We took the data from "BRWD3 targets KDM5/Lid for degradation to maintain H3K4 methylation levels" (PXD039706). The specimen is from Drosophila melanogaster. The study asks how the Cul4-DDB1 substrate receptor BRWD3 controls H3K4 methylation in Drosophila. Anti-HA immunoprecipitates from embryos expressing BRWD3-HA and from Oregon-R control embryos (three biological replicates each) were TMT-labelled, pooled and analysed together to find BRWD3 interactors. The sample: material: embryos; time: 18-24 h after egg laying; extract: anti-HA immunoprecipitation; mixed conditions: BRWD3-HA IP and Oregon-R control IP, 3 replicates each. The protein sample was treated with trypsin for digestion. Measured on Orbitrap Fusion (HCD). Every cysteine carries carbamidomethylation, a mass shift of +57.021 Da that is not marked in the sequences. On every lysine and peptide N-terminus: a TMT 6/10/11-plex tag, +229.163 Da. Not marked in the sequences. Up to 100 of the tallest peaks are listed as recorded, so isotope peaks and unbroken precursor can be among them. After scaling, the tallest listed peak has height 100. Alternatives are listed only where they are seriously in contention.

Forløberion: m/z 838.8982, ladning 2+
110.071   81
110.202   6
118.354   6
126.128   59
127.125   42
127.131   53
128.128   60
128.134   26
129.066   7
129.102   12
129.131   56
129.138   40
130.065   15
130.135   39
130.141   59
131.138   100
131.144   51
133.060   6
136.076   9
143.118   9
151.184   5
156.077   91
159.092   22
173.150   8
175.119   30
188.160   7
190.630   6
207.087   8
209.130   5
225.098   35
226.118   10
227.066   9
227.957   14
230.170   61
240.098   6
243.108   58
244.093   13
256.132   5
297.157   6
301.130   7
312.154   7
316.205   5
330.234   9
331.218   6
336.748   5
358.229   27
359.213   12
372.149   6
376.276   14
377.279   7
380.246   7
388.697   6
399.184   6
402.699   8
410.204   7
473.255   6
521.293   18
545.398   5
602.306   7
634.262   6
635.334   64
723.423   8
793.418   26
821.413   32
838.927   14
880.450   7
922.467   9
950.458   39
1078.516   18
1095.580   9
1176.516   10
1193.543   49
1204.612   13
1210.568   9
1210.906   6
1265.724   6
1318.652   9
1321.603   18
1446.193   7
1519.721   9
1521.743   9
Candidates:
1) QYNWEQDQISH: 99%
Elemental formula: C71[13C]4H106N19[15N]O24 | Monoisotopic mass: 1675.7793 Da | Precursor mass error: +1.5 ppm | Matched intensity: 76% | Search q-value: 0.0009 | Peptide ends: one end was not made by the enzyme | Order taken from the database: none
Fragment matches:
156.077 y1 +H
243.108 y2 +S
358.229 b1 +Q
521.293 b2 +Y
635.334 b3 +N
821.413 b4 +W
950.458 b5 +E
1078.516 b6 +Q
1193.543 b7 +D
1321.603 b8 +Q
225.098 y2-H2O
1176.516 b7-NH3
330.234 a1
793.418 a4
922.467 a5
244.093 int QD
301.130 int NW
372.149 int QDQ
110.071 imm. H
136.076 imm. Y
159.092 imm. W
230.170 whole tag
126.128 tag reporter
127.125 tag reporter
127.131 tag reporter
128.128 tag reporter
128.134 tag reporter
129.131 tag reporter
129.138 tag reporter
130.135 tag reporter
130.141 tag reporter
131.138 tag reporter
131.144 tag reporter